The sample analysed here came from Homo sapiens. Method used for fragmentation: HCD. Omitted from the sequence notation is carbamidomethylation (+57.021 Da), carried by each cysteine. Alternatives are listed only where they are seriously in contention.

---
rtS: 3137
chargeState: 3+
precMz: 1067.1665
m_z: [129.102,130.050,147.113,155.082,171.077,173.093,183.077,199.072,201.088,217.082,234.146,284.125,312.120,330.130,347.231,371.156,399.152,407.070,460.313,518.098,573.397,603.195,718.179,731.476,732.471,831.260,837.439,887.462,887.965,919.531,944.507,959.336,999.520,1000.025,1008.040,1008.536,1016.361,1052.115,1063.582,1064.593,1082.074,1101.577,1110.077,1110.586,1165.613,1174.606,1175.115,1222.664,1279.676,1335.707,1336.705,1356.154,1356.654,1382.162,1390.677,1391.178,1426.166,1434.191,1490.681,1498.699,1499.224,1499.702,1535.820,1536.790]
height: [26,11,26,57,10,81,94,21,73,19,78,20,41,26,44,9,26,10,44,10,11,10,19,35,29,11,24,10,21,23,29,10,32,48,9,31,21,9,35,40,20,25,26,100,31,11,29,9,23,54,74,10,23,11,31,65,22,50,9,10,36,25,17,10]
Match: SESCDCLQGFQ[+0.9840]LTHSLGGGTGSGMGTLLISK, probability 85%; alternatively SESCDCLQ[+0.9840]GFQLTHSLGGGTGSGMGTLLISK, probability 15%
Modifications: deamidation on Q11 | Precursor error: +4.5 ppm | Matched intensity: 48% | Stretches of unproven order: S1-E2, S3-L7, Q11-L12, T13-H14, S15-L16, G17-T20, G21-S22, G23-M24, G25-T26
What each peak is (first sequence): y1 (147.113), y2 (234.146), y3 (347.231), y4 (460.313), y5 (573.397), y7 (731.476), y9 (919.531), y11 (1063.582), y15 (1335.707), y17 (1535.820), y19^2 (887.462), y21^2 (1008.536), y22^2 (1082.074), y23^2 (1110.586), y24^2 (1174.606), b2 (217.082), y1-H2O (129.102), y21-H2O^2 (999.520), y21-NH3^2 (1000.025), y23-H2O^2 (1101.577), y24-H2O^2 (1165.613), b2-H2O (199.072), y19^2+i (887.965), y11+i (1064.593), y24^2+i (1175.115), y15+i (1336.705)